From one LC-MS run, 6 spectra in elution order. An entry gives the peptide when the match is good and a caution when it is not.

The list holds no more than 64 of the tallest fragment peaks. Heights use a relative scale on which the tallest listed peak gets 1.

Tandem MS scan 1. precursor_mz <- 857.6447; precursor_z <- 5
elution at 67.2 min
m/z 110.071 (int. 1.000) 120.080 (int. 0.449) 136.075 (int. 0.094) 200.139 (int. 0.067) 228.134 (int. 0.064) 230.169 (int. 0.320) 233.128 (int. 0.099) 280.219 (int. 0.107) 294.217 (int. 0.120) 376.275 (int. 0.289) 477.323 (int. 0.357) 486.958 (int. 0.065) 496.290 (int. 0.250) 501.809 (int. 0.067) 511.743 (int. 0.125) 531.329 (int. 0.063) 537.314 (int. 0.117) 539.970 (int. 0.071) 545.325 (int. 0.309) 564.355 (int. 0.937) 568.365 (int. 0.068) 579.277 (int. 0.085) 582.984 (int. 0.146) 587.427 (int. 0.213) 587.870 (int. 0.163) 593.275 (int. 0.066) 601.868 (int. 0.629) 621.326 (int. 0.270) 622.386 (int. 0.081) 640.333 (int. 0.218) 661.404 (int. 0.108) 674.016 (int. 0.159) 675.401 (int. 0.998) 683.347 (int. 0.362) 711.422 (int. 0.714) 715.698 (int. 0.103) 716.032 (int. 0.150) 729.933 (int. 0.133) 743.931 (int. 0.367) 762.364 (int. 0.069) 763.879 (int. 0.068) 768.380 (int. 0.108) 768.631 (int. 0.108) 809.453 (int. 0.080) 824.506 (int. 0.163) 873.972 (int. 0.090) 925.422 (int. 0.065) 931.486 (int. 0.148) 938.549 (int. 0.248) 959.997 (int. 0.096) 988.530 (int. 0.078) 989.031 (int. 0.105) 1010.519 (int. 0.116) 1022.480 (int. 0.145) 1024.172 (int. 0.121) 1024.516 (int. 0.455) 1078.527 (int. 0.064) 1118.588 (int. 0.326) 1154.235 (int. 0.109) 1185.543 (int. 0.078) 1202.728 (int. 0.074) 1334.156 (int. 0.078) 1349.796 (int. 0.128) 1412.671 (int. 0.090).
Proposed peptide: (tmt)-K(tmt)PFGNSLFHMEDGEPYC(cam)EK(tmt)DYINLFSTK(tmt) picked at isotope +1
Match confidence: 0.99
Lower-ranked matches: -
PTMs: a TMT 6/10/11-plex tag on the N-terminus, a TMT 6/10/11-plex tag on K1, carbamidomethylation on C17, a TMT 6/10/11-plex tag on K19 and a TMT 6/10/11-plex tag on K28
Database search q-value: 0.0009
Marked peaks: 110.07 Imm-H, 120.08 Imm-F, 136.08 Imm-Y, 200.14 internal IN-CO, 228.13 internal IN, 230.17 intact tag, 294.22 b1^2, 376.28 y1, 477.32 y2, 496.29 b9^3, 501.81 b5^2, 539.97 b10^3, 545.33 b6^2, 564.36 y3, 582.98 b11^3, 587.43 b1, 601.87 b7^2, 621.33 b12^3, 640.33 b13^3, 675.40 b8^2, 683.35 b14^3, 711.42 y4, 715.70 b15^3, 716.03 b15^3 iso1, 743.93 b9^2, 762.36 internal C(cam)EK(tmt)D, 809.45 b10^2, 824.51 y5, 873.97 b11^2, 931.49 b12^2, 938.55 y6, 960.00 b13^2, 988.53 y12^2, 989.03 y12^2 iso1, 1022.48 internal PYC(cam)EK(tmt)D, 1024.52 b14^2, 1118.59 y14^2, 1202.73 b7, 1349.80 b8

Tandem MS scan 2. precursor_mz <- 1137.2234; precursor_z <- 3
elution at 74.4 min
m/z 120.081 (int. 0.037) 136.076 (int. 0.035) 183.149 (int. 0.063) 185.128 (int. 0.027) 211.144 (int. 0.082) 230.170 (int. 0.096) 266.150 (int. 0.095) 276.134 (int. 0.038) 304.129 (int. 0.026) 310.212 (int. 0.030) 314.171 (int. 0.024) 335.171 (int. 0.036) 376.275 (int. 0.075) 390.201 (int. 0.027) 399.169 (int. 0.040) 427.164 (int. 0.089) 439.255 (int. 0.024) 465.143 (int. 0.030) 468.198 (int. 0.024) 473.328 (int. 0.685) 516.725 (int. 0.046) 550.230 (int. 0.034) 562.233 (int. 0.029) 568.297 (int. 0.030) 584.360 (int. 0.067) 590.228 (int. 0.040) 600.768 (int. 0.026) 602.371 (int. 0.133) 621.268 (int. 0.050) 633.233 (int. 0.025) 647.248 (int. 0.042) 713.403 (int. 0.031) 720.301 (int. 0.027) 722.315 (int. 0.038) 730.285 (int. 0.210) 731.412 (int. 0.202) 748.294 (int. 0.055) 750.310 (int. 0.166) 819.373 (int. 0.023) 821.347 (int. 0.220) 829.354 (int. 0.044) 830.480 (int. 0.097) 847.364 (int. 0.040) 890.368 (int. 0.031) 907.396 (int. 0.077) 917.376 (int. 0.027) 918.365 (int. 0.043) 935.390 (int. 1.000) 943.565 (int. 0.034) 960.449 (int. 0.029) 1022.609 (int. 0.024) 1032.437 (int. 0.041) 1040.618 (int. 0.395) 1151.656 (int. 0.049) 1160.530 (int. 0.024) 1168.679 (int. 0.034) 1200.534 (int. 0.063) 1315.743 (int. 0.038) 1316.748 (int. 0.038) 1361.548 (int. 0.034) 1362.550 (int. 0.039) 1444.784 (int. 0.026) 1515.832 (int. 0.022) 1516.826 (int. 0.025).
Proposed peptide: (tmt)-C(cam)C(cam)AEANPPAC(cam)YGTVLAEFQPLVEEPK(tmt) picked at isotope +1
Match confidence: 0.75
Lower-ranked matches: -
Marked peaks: 120.08 Imm-F, 136.08 Imm-Y, 183.15 internal PL-CO, 185.13 internal LA, 211.14 internal PL, 230.17 intact tag, 266.15 internal PPA, 276.13 internal FQ, 310.21 internal PLV, 314.17 internal LAE, 376.28 y1, 390.20 b1, 439.26 internal PLVE, 473.33 y2, 550.23 b2, 568.30 internal PLVEE, 584.36 y3-H2O, 602.37 y3, 621.27 b3, 713.40 y4-H2O, 722.32 a4, 731.41 y4, 750.31 b4, 821.35 b5, 830.48 y5, 907.40 a6, 917.38 b6-H2O, 918.37 b6-NH3, 935.39 b6, 943.57 y6, 1022.61 y7-H2O, 1032.44 b7, 1040.62 y7, 1151.66 y8-NH3, 1168.68 y8, 1200.53 b9, 1315.74 y9, 1316.75 y9 iso1, 1444.78 y10, 1515.83 y11, 1516.83 y11 iso1

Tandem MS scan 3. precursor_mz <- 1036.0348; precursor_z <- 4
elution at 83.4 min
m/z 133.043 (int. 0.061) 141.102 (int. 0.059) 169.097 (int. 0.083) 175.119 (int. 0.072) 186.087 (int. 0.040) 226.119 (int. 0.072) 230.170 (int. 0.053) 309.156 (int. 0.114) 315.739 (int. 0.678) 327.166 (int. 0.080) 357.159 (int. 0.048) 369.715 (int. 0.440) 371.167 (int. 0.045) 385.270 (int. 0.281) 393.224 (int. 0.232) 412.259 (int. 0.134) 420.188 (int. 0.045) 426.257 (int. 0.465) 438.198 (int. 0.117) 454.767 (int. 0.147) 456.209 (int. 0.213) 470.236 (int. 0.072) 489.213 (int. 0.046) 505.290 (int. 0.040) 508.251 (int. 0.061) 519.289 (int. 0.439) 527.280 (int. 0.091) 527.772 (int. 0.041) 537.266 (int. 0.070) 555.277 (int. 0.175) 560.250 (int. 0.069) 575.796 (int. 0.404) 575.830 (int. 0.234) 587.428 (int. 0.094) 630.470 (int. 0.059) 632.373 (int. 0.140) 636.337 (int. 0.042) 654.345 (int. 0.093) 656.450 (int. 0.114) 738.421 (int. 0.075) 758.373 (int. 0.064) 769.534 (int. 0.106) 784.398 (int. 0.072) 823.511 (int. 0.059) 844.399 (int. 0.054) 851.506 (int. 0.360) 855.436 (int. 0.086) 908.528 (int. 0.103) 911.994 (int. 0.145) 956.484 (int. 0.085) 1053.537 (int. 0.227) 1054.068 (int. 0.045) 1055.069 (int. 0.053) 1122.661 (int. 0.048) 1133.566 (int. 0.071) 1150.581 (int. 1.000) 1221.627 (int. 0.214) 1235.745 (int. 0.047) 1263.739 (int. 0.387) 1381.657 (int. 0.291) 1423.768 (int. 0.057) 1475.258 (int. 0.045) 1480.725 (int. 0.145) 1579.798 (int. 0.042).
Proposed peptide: (tmt)-K(tmt)C(triox)LGELIC(cam)TLNAANVPAGTEVVC(cam)APPTAYIDFAR
Match confidence: 0.90
Lower-ranked matches: -
PTMs: a TMT 6/10/11-plex tag on the N-terminus, a TMT 6/10/11-plex tag on K1, trioxidation on C2, carbamidomethylation on C8 and carbamidomethylation on C23
Precursor error: +0.0 ppm
Marked peaks: 133.04 Imm-C(cam), 141.10 internal PA-CO, 169.10 internal PA, 175.12 y1, 186.09 internal NA, 226.12 internal PAG, 230.17 intact tag, 327.17 internal PAGT, 369.72 b2^2, 371.17 internal NAAN, 393.22 y3, 426.26 b3^2, 454.77 b4^2, 456.21 internal PAGTE, 470.24 y8-NH3^2, 489.21 internal C(cam)TLN, 508.25 y4, 519.29 b5^2, 555.28 internal PAGTEV, 575.80 y10^2, 575.83 b6^2, 587.43 b1, 632.37 b7^2, 738.42 b2, 784.40 y6, 823.51 a3, 851.51 b3, 855.44 y7, 908.53 b4, 911.99 b12^2, 956.48 y8, 1053.54 y9, 1054.07 b15^2, 1133.57 y10-NH3, 1150.58 y10, 1221.63 y11, 1235.75 a7, 1263.74 b7, 1381.66 y12, 1423.77 b8, 1480.73 y13, 1579.80 y14

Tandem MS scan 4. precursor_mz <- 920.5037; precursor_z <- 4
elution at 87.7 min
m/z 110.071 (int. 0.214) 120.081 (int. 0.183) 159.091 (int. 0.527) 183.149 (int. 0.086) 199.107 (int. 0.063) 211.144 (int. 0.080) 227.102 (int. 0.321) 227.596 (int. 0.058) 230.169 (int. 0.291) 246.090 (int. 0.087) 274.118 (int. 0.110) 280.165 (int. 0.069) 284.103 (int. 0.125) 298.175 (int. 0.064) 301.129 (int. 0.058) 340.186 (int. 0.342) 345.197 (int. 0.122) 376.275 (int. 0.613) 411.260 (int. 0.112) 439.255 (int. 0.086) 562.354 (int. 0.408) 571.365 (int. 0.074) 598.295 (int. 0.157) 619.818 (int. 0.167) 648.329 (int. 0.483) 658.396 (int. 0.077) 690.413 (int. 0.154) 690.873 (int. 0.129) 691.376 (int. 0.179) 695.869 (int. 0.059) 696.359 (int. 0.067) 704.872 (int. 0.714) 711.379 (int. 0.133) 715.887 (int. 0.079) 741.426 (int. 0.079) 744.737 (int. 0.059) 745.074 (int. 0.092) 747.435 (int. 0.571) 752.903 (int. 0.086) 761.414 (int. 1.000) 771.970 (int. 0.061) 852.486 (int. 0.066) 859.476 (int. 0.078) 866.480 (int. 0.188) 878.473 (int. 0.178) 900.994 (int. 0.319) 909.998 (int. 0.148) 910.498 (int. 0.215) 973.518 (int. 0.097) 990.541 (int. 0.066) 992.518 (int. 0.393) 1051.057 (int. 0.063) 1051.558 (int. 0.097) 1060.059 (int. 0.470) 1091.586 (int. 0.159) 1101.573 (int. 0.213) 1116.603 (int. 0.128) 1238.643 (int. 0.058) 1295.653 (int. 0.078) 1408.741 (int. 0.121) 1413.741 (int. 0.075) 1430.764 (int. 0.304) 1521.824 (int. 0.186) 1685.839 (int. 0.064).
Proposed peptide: (tmt)-DILSSNNQHGILPLSWNIP(ox)ELVNMGQWK(tmt) picked at isotope +1
Match confidence: 0.60
Lower-ranked matches: (tmt)-DILSSNNQHGILPLSW(ox)NIPELVNMGQWK(tmt) picked at isotope +1, probability 0.30
These differ only in where the modification sits.
Marked peaks, assuming the first: 110.07 Imm-H, 159.09 Imm-W, 183.15 internal LP-CO, 211.14 internal LP, 230.17 intact tag, 246.09 internal NM, 274.12 internal SW, 280.17 internal PLS-H2O, 298.18 internal PLS, 301.13 internal WN, 345.20 b1, 376.28 y1, 411.26 internal LPLS, 562.35 y2, 571.37 b3, 598.30 internal PLSWN, 619.82 b9^2, 648.33 b10^2, 658.40 b4, 690.41 y3, 695.87 b11-H2O^2, 696.36 b11-NH3^2, 704.87 b11^2, 711.38 internal PLSWNI, 747.44 y4, 752.90 b12-NH3^2, 761.41 b12^2, 859.48 b6, 866.48 b14^2, 878.47 y5, 900.99 b15-H2O^2, 910.00 b15^2, 910.50 b15^2 iso1, 973.52 b7, 992.52 y6, 1051.06 b17-H2O^2, 1051.56 b17-H2O^2 iso1, 1060.06 b17^2, 1091.59 y7, 1101.57 b8, 1116.60 b18^2, 1295.65 b10, 1408.74 b11, 1521.82 b12

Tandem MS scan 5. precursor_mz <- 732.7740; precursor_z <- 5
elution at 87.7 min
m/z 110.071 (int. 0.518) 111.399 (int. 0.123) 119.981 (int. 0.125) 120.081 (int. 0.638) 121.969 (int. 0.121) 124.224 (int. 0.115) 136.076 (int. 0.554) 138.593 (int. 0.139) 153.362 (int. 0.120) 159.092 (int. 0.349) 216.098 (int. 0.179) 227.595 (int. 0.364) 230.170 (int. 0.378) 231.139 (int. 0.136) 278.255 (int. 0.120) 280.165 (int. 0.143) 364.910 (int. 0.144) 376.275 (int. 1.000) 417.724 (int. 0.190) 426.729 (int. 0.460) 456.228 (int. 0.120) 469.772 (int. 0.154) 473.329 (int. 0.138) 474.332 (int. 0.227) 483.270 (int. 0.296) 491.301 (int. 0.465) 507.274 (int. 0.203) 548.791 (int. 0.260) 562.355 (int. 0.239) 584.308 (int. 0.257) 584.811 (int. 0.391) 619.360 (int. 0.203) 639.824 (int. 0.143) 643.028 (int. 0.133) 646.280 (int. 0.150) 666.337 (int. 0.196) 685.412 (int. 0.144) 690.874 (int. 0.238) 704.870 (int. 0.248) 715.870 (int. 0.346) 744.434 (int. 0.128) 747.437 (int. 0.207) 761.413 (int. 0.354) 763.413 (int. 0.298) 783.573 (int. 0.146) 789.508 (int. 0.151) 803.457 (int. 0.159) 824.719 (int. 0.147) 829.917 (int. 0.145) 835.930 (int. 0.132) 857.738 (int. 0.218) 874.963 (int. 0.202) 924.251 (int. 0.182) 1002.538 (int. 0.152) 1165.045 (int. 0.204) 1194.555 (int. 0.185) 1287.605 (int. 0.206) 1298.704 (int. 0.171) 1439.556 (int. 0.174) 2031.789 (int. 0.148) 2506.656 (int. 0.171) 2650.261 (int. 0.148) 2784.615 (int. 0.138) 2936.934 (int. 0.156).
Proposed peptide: (tmt)-NVAHNSLMAMAEETGEHLYWGLVLGSQDK(tmt) picked at isotope +1
Match confidence: 0.90
Lower-ranked matches: -
PTMs: a TMT 6/10/11-plex tag on the N-terminus and a TMT 6/10/11-plex tag on K29
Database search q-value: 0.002
Marked peaks: 110.07 Imm-H, 136.08 Imm-Y, 159.09 Imm-W, 230.17 intact tag, 376.28 y1, 417.72 b6-H2O^2, 426.73 b6^2, 483.27 b7^2, 491.30 y2, 548.79 b8^2, 584.31 b9^2, 584.81 b9^2 iso1, 619.36 y3, 763.41 y5, 857.74 b21^3

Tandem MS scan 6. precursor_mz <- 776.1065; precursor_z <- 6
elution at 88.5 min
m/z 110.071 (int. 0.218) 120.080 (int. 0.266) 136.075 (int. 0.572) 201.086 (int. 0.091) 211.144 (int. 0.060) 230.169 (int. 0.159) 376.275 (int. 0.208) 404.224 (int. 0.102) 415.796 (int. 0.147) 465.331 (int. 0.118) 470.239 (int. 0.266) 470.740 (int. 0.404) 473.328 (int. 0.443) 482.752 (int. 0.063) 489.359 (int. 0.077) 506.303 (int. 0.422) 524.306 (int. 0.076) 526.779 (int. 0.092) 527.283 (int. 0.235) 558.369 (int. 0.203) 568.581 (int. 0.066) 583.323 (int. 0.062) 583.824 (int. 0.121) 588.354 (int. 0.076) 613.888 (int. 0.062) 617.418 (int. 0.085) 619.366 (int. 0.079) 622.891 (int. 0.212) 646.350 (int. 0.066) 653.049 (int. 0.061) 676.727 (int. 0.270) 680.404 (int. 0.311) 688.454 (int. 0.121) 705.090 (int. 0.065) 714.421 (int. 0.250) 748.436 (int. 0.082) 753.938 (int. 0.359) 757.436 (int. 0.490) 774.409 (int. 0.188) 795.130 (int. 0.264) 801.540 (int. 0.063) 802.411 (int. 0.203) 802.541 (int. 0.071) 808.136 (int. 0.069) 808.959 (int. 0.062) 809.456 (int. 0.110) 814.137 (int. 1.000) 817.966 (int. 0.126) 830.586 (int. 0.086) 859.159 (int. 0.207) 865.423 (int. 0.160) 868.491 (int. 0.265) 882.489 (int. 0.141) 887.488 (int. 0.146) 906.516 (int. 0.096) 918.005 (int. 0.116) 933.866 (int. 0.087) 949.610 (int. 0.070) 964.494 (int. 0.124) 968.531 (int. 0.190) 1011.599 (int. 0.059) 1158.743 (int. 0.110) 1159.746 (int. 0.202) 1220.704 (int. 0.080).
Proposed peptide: (tmt)-TAHK(tmt)N(deam)GSTLK(tmt)ETAIELGYLTAEQFDEWVK(tmt)PK(tmt)
Match confidence: 0.98
Lower-ranked matches: -
PTMs: a TMT 6/10/11-plex tag on the N-terminus, a TMT 6/10/11-plex tag on K4, deamidation on N5, a TMT 6/10/11-plex tag on K10, a TMT 6/10/11-plex tag on K29 and a TMT 6/10/11-plex tag on K31
Precursor error: +0.6 ppm
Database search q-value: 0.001
Marked peaks: 110.07 Imm-H, 120.08 Imm-F, 136.08 Imm-Y, 201.09 internal AE, 230.17 intact tag, 376.28 y1, 415.80 y3^2, 465.33 y4^2, 473.33 y2, 506.30 b5^2, 558.37 y5^2, 588.35 internal K(tmt)ET, 613.89 y6-H2O^2, 619.37 b11^3, 622.89 y6^2, 653.05 b12^3, 676.73 b13^3, 680.40 y7^2, 714.42 b14^3, 753.94 y8^2, 757.44 b15^3, 795.13 b16^3, 808.96 y9-H2O^2, 809.46 y9-NH3^2, 814.14 b17^3, 817.97 y9^2, 830.59 y3, 868.49 b18^3, 882.49 y10^2, 918.01 y11^2, 968.53 y12^2, 1011.60 b5, 1220.70 b17^2

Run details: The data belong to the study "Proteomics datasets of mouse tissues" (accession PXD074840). Species of origin: Mus musculus. Conditions of this sample: strain: C57BL/6N; sex: male and female mixed in TMT set. Proteins were proteolysed with trypsin. Fragment spectra were generated by HCD and measured on Orbitrap Exploris 240.